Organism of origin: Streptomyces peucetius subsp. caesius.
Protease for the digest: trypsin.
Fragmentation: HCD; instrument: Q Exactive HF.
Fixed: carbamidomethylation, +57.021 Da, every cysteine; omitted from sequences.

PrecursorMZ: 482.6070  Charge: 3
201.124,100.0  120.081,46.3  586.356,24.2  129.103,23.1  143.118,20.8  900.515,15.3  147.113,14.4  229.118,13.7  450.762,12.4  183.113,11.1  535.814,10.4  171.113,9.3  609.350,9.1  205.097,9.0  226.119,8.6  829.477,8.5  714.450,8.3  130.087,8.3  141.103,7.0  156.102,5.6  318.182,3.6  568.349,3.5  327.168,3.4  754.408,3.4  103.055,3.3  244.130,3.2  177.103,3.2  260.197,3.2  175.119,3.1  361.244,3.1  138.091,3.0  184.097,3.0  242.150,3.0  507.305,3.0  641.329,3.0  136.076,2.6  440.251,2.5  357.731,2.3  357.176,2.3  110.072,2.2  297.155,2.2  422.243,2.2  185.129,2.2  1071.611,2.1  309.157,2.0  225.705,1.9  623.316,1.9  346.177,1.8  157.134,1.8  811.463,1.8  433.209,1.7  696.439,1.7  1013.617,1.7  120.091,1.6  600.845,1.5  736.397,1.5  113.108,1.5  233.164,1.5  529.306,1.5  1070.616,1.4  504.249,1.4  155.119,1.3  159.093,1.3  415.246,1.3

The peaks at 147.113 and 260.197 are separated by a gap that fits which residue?
Measured gap 113.084 versus residue mass 113.084: a match to leucine or isoleucine (L/I).

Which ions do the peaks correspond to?
120.08 immonium F; 129.10 y(1)-H2O; 130.09 y(1)-NH3; 143.12 int GI-CO; 147.11 y(1); 157.13 int IA-CO; 171.11 int GI; 177.10 int FG-CO; 185.13 int IA; 201.12 a(2); 205.10 int FG; 226.12 int PQ; 229.12 b(2); 242.15 int GIA; 244.13 int DK; 260.20 y(2); 309.16 int PQT-H2O; 318.18 int LFG; 327.17 int PQT; 357.18 int GIAD; 357.73 y(6)++; 361.24 y(3); 415.25 y(7)++; 433.21 b(4); 440.25 int PQTI; 450.76 y(8)++; 507.31 y(9)++; 535.81 y(10)++; 568.35 y(5)-H2O; 586.36 y(5); 609.35 y(11)++; 696.44 y(6)-H2O; 714.45 y(6); 811.46 y(7)-H2O; 829.48 y(7); 900.52 y(8); 1070.62 y(10)

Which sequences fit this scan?
DLFGIADKPQTIK
Probability: 99%
Also possible: none

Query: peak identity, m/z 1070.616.
m/z 1070.616 is identified as y(10), representing the last 10 residues (GIADKPQTIK), charge 1+.

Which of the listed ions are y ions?
y1, y2, y3, y5, y6, y7, y8, y9, y10 and y11.

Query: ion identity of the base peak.
At m/z 201.124 the ion is a(2), which denotes the first 2 residues (DL), charge 1+, minus CO.

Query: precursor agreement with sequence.
Calculation gives m/z 482.6048, hence an error of +4.6 ppm.